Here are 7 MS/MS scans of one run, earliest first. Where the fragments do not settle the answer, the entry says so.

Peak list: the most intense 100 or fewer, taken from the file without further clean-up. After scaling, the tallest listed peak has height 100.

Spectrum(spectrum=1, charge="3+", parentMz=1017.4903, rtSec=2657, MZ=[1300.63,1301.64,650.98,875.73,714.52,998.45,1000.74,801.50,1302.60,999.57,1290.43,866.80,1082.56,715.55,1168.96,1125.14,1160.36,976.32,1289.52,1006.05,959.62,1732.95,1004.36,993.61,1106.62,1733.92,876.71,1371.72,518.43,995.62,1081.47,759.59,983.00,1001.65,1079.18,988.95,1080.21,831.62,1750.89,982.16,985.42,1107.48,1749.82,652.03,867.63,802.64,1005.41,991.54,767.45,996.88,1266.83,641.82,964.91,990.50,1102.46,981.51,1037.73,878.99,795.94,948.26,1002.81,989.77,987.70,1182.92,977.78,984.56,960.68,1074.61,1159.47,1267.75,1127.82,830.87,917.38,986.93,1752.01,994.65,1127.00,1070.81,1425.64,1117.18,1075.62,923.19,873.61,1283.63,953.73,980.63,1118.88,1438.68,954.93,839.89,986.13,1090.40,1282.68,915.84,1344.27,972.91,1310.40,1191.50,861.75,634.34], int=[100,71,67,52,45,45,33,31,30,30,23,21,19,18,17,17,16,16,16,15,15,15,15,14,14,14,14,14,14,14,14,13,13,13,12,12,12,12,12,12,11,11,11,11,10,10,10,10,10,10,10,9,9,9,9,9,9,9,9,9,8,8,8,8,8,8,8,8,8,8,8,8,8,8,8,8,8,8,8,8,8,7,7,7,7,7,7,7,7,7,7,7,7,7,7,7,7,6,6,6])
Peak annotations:
y4: 518.43
y6 +PV: 714.52
y7 +S: 801.50
y9 +SA: 959.62
y10 +D: 1074.61
y12 +PE: 1300.63
y12++: 650.98
y13 +A: 1371.72
y19++: 1000.74
y22++ +PVG: 1127.00
y25++ +PVK: 1289.52
b9: 993.61
b16++: 839.89
b17 +A: 1749.82
b17++: 875.73
b19++ +PE: 988.95
b22++ +DSA: 1125.14
b23++ +S: 1168.96
b25++ +PV: 1266.83
b26++ +S: 1310.40
y12-H2O: 1282.68
y12-NH3: 1283.63
y26-H2O++: 1344.27
y6 13C: 715.55
y7 13C: 802.64
y9 13C: 960.68
b9 13C: 994.65
y12 13C: 1301.64
b17 13C: 1750.89
Putative peptide: QSEQPVKPVGPVMDDAAPEDSASPVSQQR at M+1, 0.65; Q[Deamidated]SEQPVKPVGPVMDDAAPEDSASPVSQQR, 0.10; QSEQ[Deamidated]PVKPVGPVMDDAAPEDSASPVSQQR, 0.05

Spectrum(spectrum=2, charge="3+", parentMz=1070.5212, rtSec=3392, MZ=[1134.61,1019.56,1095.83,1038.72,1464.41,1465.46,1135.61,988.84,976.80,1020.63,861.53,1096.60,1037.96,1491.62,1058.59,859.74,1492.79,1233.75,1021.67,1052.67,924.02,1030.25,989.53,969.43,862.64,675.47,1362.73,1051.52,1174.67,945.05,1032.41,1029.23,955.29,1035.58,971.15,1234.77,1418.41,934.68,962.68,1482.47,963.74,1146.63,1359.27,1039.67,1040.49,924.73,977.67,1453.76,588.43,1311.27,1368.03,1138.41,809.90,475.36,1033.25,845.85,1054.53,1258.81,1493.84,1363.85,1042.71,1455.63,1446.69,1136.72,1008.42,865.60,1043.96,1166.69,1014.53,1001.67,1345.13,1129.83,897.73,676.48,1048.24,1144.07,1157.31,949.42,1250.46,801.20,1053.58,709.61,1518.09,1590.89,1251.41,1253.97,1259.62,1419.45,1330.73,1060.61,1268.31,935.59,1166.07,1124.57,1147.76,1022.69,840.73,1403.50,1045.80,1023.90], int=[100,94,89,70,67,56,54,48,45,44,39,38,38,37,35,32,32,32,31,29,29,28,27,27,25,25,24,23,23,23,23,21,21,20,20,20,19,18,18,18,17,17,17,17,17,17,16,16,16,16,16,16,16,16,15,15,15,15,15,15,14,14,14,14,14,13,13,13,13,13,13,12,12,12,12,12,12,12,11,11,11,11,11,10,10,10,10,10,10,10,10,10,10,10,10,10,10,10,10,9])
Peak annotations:
y5: 475.36
y6 +L: 588.43
y7 +S: 675.47
y8 +W: 861.53
y9 +T: 962.68
y10 +G: 1019.56
y11 +D: 1134.61
y12 +V: 1233.75
y13 +E: 1362.73
y14 +E: 1491.62
y15 +V: 1590.89
y28++: 1464.41
y28+++: 976.80
b11: 1146.63
b16++: 809.90
b18++ +VE: 924.02
b19++ +E: 988.84
b20++ +V: 1037.96
b21++ +D: 1095.83
b23++ +GT: 1174.67
b25++ +WS: 1311.27
b27++ +LT: 1418.41
b28++ +G: 1446.69
b29++ +A: 1482.47
b20-H2O++: 1029.23
b24-H2O++: 1258.81
b17++ or y16++: 859.74
y7 13C: 676.48
y8 13C: 862.64
y10 13C: 1020.63
y11 13C: 1135.61
b11 13C: 1147.76
y12 13C: 1234.77
y13 13C: 1363.85
y14 13C: 1492.79
Putative peptide: APLPSSRPQPDGEASQVEEVDGTWSLTGAAR at M+1, 0.75; APLPSSRPQPDGEASQ[Deamidated]VEEVDGTWSLTGAAR, 0.10

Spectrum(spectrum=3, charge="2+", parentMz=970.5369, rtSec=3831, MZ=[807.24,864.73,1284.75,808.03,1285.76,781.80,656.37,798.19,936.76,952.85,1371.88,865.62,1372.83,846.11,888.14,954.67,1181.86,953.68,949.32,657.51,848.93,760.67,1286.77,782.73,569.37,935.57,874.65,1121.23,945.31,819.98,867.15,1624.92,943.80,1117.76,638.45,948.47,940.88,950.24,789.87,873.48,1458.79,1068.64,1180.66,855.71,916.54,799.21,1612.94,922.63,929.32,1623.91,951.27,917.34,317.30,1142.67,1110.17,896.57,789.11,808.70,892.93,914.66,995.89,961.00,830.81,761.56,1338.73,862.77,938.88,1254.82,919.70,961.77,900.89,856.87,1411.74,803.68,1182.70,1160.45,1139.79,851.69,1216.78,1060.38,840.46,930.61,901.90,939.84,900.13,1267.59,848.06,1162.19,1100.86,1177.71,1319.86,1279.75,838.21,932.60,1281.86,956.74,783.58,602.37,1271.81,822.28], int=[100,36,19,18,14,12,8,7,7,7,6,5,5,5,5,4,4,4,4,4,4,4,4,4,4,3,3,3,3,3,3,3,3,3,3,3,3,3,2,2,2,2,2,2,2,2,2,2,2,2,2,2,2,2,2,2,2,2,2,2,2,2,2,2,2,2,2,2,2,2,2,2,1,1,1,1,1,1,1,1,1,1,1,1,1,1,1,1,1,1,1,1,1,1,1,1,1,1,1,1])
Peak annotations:
y9: 873.48
y13: 1284.75
y14 +S: 1371.88
y15 +S: 1458.79
y17 +PG: 1612.94
y17++: 807.24
y18++ +D: 864.73
b6: 569.37
b7 +S: 656.37
b12: 1180.66
y10-H2O: 954.67
b7-H2O: 638.45
b7 13C: 657.51
y13 13C: 1285.76
y14 13C: 1372.83
Putative peptide: LVDPGSSPSQVLSAATIVAK, 0.99

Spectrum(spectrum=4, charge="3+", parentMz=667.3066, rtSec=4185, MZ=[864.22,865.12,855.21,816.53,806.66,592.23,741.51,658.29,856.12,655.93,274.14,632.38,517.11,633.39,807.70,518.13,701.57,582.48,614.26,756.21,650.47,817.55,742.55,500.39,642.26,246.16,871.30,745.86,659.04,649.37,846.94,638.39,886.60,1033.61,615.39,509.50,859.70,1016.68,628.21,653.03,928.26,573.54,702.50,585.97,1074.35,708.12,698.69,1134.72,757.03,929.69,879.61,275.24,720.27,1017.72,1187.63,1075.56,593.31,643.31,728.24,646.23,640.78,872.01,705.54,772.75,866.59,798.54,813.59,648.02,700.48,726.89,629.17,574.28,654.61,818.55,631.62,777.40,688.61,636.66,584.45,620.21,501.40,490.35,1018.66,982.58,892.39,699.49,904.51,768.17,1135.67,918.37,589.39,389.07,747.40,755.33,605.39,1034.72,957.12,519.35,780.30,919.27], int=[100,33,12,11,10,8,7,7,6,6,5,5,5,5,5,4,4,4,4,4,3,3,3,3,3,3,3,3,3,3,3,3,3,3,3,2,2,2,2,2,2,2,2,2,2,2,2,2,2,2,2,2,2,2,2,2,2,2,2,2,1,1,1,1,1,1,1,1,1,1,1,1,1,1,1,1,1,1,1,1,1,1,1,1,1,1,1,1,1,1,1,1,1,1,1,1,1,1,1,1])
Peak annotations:
y5: 632.38
y9++: 585.97
y10++ +I: 642.26
y14++: 864.22
b2 +SW: 274.14
y4-NH3: 500.39
y5-H2O: 614.26
y14-H2O++: 855.21
a2: 246.16
y13++ or b13++: 806.66
y4-NH3 13C: 501.40
Putative peptide: SWDTNLIEC[Carbamidomethyl]NLDQELK plus a sodium ion in place of a proton (+21.982 Da), site not determined, 0.90

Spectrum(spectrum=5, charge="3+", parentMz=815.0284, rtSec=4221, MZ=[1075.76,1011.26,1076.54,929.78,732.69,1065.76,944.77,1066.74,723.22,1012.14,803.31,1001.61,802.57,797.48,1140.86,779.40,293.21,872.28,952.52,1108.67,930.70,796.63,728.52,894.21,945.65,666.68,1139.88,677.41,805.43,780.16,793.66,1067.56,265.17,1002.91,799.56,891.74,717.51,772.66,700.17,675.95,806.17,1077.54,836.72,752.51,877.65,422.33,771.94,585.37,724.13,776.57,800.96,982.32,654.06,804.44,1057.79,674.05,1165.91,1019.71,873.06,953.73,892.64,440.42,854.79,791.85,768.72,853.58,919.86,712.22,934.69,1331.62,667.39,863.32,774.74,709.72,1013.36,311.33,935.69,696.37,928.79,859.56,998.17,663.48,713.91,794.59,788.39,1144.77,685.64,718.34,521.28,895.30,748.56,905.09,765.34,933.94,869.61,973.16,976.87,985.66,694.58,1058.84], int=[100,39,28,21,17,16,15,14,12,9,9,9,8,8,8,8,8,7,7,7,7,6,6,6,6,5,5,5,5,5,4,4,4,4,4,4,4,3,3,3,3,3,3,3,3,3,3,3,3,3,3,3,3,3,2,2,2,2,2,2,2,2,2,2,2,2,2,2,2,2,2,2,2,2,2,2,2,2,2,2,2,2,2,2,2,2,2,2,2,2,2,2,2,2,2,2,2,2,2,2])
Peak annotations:
y12++: 723.22
y13++ +I: 779.40
y16++ +DNA: 929.78
y17++ +Y: 1011.26
y18++ +E: 1075.76
b2 +YE: 293.21
b3 +E: 422.33
b4 +Y: 585.37
b5 +D: 700.17
a2: 265.17
Putative peptide: YEEYDNAIITMMNHPTDAWK at M+1, 0.75; YEEYDN[Deamidated]AIITMMNHPTDAWK, 0.05

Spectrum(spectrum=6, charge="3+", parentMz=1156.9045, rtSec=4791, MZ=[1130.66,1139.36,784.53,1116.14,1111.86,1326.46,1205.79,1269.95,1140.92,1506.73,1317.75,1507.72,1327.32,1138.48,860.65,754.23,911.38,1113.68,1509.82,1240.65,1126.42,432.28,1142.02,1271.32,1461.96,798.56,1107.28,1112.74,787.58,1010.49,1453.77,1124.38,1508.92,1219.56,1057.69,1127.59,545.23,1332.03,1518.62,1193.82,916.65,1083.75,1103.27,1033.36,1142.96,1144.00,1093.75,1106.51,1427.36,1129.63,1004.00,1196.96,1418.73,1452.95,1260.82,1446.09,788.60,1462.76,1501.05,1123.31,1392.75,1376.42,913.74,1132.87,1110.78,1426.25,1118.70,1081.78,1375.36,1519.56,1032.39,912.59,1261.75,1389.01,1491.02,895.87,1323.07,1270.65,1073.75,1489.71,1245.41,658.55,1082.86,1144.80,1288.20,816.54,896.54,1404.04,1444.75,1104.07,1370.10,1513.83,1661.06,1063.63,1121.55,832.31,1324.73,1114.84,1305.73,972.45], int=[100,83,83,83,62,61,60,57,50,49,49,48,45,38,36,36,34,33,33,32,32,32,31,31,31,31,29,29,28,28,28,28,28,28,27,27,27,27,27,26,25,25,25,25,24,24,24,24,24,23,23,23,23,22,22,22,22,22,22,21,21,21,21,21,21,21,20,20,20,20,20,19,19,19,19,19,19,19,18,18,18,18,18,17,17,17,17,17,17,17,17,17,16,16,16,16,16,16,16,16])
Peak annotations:
y3 +QER: 432.28
y4 +L: 545.23
y5 +L: 658.55
y6 +E: 787.58
y7 +E: 916.65
y8 +F: 1063.63
y10 +NQ: 1305.73
y11 +S: 1392.75
y12 +N: 1506.73
y15++ +GGV: 860.65
y16++ +A: 895.87
y18++ +SE: 1004.00
y19++ +G: 1032.39
y21++ +GT: 1111.86
y23++ +TS: 1205.79
y24++ +Q: 1269.95
y25++ +L: 1326.46
y27++ +TV: 1426.25
b7: 816.54
b9 +LQ: 1057.69
b22++: 1081.78
b23++ +N: 1138.48
b28++: 1461.96
b29++ +L: 1518.62
y12-NH3: 1489.71
y12 13C: 1507.72
Putative peptide: C[Carbamidomethyl]QTLLTVLQTSGTGSEAGGVNSNQFEELLQER at M+2, 0.95

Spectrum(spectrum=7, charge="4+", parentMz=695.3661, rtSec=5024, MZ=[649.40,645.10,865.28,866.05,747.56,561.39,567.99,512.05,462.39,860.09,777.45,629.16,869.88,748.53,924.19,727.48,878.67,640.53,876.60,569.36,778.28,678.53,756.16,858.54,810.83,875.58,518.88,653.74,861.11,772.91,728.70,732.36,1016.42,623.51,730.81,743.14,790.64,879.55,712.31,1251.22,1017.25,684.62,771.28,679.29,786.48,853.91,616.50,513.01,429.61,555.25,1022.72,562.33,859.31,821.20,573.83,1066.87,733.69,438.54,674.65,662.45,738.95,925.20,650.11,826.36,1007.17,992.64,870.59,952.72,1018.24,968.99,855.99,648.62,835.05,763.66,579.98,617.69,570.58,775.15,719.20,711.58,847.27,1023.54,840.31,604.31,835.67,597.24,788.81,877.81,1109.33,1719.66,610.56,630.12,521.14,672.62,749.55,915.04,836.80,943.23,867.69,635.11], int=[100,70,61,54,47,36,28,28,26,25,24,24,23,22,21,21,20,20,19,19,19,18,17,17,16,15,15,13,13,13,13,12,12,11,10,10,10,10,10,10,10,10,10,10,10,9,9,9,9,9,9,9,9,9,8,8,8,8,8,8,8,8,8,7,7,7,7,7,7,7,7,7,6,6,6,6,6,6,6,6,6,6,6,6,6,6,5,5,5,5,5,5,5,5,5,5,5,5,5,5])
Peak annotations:
y4: 462.39
y5 +V: 561.39
y6 +W: 747.56
y7 +Q: 875.58
y7++: 438.54
y8 +F: 1022.72
y8++: 512.05
y13++: 777.45
y14++ +S: 821.20
y22+++: 865.28
b10++: 569.36
b12++ +SV: 662.45
b15++ +EDT: 835.05
b16++ +S: 878.67
b18++ +FQ: 1016.42
b19++ +W: 1109.33
y7-NH3: 858.54
b6-H2O: 649.40
y5 13C: 562.33
y6 13C: 748.53
y8 13C: 1023.54
Putative peptide: AIPQEKPIFLSVEDTSFQWVDSLK at M+1, 0.90

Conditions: The analysed material came from Mus musculus. Part of a tissue atlas of mouse protein expression and phosphorylation across nine tissues. These runs hold brain protein expression profiled by GeLC-MS, with 12 gel slices, and testis phosphoproteome profiled by SCX fractionation and IMAC enrichment, with 12 fractions each injected twice. Conditions of this sample: run type: fraction series; material: brain; extract: whole proteome, in-gel tryptic digest; fraction: 2. The protein sample was treated with trypsin for digestion. Spectra were recorded on LTQ Orbitrap using CID fragmentation. Low-resolution MS/MS; allow 0.5 m/z on fragment masses.